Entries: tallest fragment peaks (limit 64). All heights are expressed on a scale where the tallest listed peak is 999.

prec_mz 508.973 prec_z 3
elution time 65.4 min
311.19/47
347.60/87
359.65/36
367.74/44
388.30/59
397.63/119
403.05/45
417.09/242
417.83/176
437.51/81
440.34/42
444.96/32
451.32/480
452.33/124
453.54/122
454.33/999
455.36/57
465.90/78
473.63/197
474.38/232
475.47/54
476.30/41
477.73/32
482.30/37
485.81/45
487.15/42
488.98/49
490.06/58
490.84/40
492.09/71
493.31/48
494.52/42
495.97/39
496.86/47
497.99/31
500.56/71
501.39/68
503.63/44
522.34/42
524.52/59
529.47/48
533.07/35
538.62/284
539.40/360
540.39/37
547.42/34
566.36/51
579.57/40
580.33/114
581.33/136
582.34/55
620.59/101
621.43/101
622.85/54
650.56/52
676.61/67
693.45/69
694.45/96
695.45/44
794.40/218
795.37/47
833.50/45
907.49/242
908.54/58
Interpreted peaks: 451.32 [y1]; 580.33 [y2]; 693.45 [y3]; 417.09 [b4^2]; 473.63 [b5^2]; 452.33 [y1 iso1]
Leading candidate: (tmtpro)-WQNVLEK(tmtpro)
Confidence in the match: 90%
Mods: a TMTpro tag on the N-terminus and a TMTpro tag on K7; Chemical formula: C58[13C]14H115N13[15N]4O18; Protein's organism: Homo sapiens

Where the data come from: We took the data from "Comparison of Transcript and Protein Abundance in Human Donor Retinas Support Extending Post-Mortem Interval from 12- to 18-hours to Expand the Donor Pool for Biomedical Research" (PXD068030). The biological material was derived from Homo sapiens. Sample details: material: retina (macular punch inferior to fovea); mixed in multiplex: post-mortem interval 12 h and 18 h, 7 donors; fraction: high pH fraction 32% acetonitrile. Protein cleavage by trypsin. The measurements used Orbitrap Eclipse as the mass spectrometer and CID for fragmentation. Expect fragment mass errors of up to 0.5 m/z.